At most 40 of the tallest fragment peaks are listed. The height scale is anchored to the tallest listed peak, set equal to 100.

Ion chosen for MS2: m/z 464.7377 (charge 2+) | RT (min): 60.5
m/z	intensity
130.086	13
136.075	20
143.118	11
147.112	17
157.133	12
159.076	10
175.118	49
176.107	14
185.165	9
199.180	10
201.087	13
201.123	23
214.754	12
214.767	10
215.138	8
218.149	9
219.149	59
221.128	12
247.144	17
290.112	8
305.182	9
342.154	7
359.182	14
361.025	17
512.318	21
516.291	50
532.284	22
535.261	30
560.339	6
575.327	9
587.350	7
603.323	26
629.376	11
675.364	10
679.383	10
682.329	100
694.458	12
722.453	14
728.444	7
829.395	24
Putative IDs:
1. VFFASW(+15.99)R [likely, 70%]
Labelled peaks: y5 (682.329) | a2 (219.149) | y1 (175.118) | y4 (535.261) | y6 (829.395) | b2 (247.144) | y2-H2O (359.182)

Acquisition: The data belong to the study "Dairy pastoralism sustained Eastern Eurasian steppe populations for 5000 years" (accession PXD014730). organism=Homo sapiens. Digestion was done with trypsin. Data were collected on Q Exactive.